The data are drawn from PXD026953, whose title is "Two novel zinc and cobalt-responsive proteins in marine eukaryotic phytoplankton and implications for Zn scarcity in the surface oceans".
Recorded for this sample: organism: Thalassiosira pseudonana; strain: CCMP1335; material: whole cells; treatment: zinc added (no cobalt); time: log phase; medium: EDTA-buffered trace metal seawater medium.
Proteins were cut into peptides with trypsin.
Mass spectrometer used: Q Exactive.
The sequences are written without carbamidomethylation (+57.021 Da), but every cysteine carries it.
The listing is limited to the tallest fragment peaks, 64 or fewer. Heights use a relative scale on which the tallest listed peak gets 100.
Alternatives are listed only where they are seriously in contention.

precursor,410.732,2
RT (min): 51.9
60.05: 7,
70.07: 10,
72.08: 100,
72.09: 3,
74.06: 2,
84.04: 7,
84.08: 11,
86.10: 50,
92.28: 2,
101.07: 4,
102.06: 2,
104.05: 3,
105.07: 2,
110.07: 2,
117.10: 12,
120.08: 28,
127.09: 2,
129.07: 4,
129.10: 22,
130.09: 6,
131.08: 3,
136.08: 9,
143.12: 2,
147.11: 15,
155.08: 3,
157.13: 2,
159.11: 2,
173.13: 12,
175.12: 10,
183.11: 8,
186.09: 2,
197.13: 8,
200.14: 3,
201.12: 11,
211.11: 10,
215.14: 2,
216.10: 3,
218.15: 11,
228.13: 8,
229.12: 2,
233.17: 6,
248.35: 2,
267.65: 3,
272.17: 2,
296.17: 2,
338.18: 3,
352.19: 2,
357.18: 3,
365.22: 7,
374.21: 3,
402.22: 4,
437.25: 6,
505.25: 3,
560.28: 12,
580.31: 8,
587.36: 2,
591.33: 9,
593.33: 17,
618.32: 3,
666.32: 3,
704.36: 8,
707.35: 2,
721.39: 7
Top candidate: VQEVFAK - near certain
PTMs: none; Chemical formula: C38H61N9O11; Calculated mass: 819.4491 Da; Bond coverage: 6 of 6
Explained peaks:
mz,ion
72.08,imm(V)
84.04,imm(E-H2O)
84.08,imm(K-NH3)
101.07,imm(Q)
102.06,imm(E)
120.08,imm(F)
129.10,y1-H2O
130.09,y1-NH3
147.11,y1
200.14,a2
201.12,y2-NH3
211.11,b2-NH3
218.15,y2
228.13,b2
229.12,int EV
352.19,y6-H2O^2+
357.18,b3
365.22,y3
402.22,parent-NH3^2+
593.33,y5
704.36,y6-NH3
721.39,y6